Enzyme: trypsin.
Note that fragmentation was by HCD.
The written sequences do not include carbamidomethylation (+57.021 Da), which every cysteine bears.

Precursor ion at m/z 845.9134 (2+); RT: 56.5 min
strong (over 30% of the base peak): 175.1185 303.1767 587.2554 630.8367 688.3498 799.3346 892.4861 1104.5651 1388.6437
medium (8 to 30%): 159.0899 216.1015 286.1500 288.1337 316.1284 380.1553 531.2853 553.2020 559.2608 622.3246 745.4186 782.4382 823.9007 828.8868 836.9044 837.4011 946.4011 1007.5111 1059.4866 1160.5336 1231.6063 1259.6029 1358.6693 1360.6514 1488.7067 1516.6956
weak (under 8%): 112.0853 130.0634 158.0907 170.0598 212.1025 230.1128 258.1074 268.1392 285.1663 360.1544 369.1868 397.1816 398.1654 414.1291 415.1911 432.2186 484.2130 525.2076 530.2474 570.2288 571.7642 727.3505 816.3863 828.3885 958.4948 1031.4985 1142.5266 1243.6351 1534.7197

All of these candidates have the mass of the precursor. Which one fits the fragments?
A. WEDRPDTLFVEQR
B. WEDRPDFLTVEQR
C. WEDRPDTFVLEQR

B fits best. Match counts for b and y ions: 16 for A, 20 for B and 14 for C.

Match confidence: confident, 99%
Annotation:
- R-NH3 immonium, 112.0853
- y1-NH3+, 158.0907
- W immonium, 159.0899
- y1+, 175.1185
- int EQ-CO, 230.1128
- int EQ, 258.1074
- y2-H2O+, 285.1663
- y2-NH3+, 286.1500
- a2+, 288.1337
- y2+, 303.1767
- b2+, 316.1284
- int PDF, 360.1544
- int DRP, 369.1868
- y3-NH3+, 415.1911
- y3+, 432.2186
- int DRPD, 484.2130
- b8++, 530.2474
- y4+, 531.2853
- a4+, 559.2608
- b4-NH3+, 570.2288
- b9-H2O++, 571.7642
- b4+, 587.2554
- y10-NH3++, 622.3246
- y10++, 630.8367
- y11++, 688.3498
- y6+, 745.4186
- b6+, 799.3346
- prec-H2O++, 836.9044
- prec-NH3++, 837.4011
- y7+, 892.4861
- b7+, 946.4011
- y8+, 1007.5111
- a8+, 1031.4985
- b8+, 1059.4866
- y9+, 1104.5651
- b9-H2O+, 1142.5266
- b9+, 1160.5336
- a10+, 1231.6063
- y10-NH3+, 1243.6351
- b10+, 1259.6029
- y11-NH3+, 1358.6693
- a11+, 1360.6514
- b11+, 1388.6437
- a12+, 1488.7067
- b12+, 1516.6956